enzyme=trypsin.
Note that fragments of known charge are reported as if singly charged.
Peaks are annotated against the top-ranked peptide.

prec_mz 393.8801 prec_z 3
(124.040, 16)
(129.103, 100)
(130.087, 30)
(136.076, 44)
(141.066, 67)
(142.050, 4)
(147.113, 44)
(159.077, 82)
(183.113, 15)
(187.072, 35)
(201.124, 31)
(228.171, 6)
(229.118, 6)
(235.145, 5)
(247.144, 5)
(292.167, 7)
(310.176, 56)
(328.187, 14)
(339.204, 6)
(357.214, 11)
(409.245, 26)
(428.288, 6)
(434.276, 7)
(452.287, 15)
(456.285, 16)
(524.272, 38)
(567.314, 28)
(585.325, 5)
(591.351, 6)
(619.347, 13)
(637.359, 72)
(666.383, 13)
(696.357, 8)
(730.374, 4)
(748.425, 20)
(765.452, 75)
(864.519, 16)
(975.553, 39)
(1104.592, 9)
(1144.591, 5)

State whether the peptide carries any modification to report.
No.

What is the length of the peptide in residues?
Length: 10 residues.

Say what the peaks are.
129.103 y1-H2O+, 130.087 y1-NH3+, 136.076 imm(Y), 147.113 y1+, 159.077 a2+, 187.072 b2+, 201.124 EV-CO internal, 228.171 VK internal, 229.118 EV internal, 292.167 y2-H2O+, 310.176 y2+, 328.187 LDV internal, 339.204 EVK-H2O internal, 357.214 EVK internal, 409.245 y3+, 456.285 VKLD internal, 524.272 y4+, 619.347 y5-H2O+, 637.359 y5+, 748.425 y6-NH3+, 765.452 y6+, 864.519 y7+, 975.553 y8-H2O+, 1104.592 y9-H2O+

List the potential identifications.
GEEVKLDVYK
Match probability: 99%

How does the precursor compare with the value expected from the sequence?
m/z (calc) = 393.8800; error = +0.1 ppm.

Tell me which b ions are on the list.
b2.